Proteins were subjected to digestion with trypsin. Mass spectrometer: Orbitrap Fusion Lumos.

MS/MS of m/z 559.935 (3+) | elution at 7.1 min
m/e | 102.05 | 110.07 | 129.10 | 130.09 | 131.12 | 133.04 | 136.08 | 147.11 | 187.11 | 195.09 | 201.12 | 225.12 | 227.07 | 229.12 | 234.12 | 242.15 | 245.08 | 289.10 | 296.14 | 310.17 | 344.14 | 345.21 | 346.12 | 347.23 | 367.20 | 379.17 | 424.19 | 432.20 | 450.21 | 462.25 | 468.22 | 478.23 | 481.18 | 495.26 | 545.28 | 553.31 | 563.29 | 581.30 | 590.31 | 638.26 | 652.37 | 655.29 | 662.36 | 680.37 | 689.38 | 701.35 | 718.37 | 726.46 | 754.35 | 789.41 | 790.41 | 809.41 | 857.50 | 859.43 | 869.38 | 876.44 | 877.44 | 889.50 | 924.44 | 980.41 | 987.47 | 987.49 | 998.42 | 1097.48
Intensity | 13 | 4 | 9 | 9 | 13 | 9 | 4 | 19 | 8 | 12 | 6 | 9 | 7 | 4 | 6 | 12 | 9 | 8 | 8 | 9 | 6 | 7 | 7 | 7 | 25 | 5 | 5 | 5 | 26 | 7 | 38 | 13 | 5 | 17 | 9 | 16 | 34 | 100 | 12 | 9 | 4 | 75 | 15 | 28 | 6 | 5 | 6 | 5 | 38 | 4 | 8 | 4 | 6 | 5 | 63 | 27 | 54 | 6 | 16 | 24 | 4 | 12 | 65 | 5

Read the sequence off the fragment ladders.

The precursor ion at m/z 559.935 carries charge 3+, so its neutral mass is 1676.783 Da.

y ions read from the C-terminal end; the starting point is water plus a proton (19.018):
y1 147.11: +128.09 = K
y2 310.17: +163.06 = Y
y3 367.20: +57.03 = G
y4 495.26: +128.06 = Q
y5 655.29: +160.03 = C(+57.02)
y6 754.35: +99.06 = V
y7 869.38: +115.03 = D
y8 998.42: +129.04 = E
y9 1097.48: +99.06 = V
What remains between the final y ion and the whole peptide (MH+)? 580.31 = a gap of unknown composition

b series, reading in from the N-terminus, initial value a proton (1.007):
b2 195.09: +194.08 = maybe G + H; order not shown
b3 296.14: +101.05 = T
b5 468.22: +172.08 = maybe A + T; order not shown
b6 581.30: +113.08 = L/I
b7 680.37: +99.07 = V
b8 809.41: +129.04 = E
b9 924.44: +115.03 = D

What the steps support is [gap 194.08]T[gap 172.08]LVEDVC(+57.02)QGYK; they leave the rest open. Mass does not tell L from I, so L stands for either.

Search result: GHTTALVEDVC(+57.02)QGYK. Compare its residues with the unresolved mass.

Gap 194.08 -> GH (194.080)
Gap 172.08 -> TA (172.085)
Whole peptide: calculated 1676.783 Da, measured 1676.783.

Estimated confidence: firm
Annotated peaks:
y(1)	147.11
y(2)	310.17
y(3)	367.20
y(4)	495.26
y(5)	655.29
y(6)	754.35
y(7)	869.38
y(8)	998.42
y(9)	1097.48
b(2)	195.09
b(3)	296.14
b(5)	468.22
b(6)	581.30
b(7)	680.37
b(8)	809.41
b(9)	924.44
y(1)-H2O	129.10
y(1)-NH3	130.09
y(4)-NH3	478.23
y(5)-NH3	638.26
y(8)-H2O	980.41
b(4)-H2O	379.17
b(5)-H2O	450.21
b(6)-H2O	563.29
b(7)-H2O	662.36
a(6)	553.31
a(7)	652.37
int(VE-CO)	201.12
int(ED-H2O)	227.07
int(VE)	229.12
int(ED)	245.08
int(C(+57.02)Q)	289.10
int(VED)	344.14
int(C(+57.02)QG)	346.12
Imm-E	102.05
Imm-H	110.07
Imm-C(cam)	133.04
Imm-Y	136.08